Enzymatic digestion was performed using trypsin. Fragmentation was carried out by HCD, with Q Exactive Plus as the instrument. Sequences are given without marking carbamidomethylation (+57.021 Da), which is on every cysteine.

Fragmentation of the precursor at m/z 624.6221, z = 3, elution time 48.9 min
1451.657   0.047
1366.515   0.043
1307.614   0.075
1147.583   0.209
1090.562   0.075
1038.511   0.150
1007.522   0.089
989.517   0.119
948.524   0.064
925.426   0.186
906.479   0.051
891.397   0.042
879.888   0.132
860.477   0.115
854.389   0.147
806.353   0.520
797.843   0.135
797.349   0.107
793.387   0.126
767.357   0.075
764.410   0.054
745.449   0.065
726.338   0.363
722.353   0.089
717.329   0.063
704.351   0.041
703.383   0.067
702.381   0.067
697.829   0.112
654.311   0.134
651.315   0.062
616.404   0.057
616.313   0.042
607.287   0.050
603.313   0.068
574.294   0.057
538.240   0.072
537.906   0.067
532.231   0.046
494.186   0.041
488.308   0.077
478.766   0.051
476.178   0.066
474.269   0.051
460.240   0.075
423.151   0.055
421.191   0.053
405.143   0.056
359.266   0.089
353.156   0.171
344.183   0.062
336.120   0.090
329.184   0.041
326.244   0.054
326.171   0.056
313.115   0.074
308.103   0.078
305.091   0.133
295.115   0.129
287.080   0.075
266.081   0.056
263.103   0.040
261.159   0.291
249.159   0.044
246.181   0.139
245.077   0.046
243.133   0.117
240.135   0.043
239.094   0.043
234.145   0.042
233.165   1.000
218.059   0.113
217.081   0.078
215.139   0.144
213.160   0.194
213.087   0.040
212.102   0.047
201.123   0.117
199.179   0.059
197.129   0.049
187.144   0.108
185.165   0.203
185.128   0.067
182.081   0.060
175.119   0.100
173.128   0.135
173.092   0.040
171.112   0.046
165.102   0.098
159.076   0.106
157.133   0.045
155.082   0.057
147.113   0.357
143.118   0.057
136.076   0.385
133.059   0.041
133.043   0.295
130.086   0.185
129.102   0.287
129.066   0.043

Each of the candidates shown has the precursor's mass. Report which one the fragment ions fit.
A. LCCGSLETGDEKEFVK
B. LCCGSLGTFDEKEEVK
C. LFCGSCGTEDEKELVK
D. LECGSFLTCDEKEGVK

LFCGSCGTEDEKELVK, listed as C.

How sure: very high
Assigned peaks: {"129.102": "y1-H2O", "130.086": "y1-NH3", "133.043": "C(cam) immonium", "147.113": "y1", "159.076": "int GT", "185.165": "int LV-CO", "213.160": "int LV", "215.139": "int EL-CO", "217.081": "int ED-CO", "218.059": "int CG", "233.165": "a2", "243.133": "int EL", "245.077": "int ED", "246.181": "y2", "261.159": "b2", "287.080": "int CGS-H2O", "305.091": "int CGS", "359.266": "y3", "421.191": "b3", "488.308": "y4", "537.906": "y14(3+)", "538.240": "y14(3+) M+1", "574.294": "y10(2+)", "616.404": "y5", "654.311": "y11(2+)", "697.829": "y12(2+)", "717.329": "y13-H2O(2+)", "726.338": "y13(2+)", "745.449": "y6", "797.349": "y14-H2O(2+)", "797.843": "y14-NH3(2+)", "806.353": "y14(2+)", "860.477": "y7", "879.888": "y15(2+)", "989.517": "y8", "1090.562": "y9", "1147.583": "y10", "1307.614": "y11", "1451.657": "y13"}